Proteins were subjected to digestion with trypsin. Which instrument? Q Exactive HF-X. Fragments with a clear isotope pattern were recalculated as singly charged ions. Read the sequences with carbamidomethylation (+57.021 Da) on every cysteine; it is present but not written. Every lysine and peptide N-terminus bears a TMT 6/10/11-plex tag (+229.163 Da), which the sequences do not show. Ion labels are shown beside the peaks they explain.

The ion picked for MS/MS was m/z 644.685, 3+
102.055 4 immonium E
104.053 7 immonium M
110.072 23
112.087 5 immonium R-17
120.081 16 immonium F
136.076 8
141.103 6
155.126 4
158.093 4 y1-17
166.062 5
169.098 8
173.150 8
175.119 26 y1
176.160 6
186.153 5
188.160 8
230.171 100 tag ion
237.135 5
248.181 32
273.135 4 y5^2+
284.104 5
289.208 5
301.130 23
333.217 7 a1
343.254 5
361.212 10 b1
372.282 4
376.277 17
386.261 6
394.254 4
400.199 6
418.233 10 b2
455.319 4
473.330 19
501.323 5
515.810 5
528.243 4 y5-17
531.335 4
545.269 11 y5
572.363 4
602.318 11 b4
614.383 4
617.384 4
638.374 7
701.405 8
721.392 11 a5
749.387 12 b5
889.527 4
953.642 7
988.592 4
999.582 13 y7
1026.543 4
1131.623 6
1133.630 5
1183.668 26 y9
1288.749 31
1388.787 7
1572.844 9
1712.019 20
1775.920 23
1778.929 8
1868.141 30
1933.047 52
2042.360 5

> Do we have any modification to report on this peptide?
No modification to report.

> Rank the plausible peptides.
MGPSFPSPKPGSER [secure]

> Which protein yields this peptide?
Nectin-2 (NECTIN2, Q92692), residues 89 to 102.

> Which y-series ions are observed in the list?
y1, y5, y7 and y9.

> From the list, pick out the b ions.
b1, b2, b4 and b5.

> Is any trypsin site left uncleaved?
None were missed.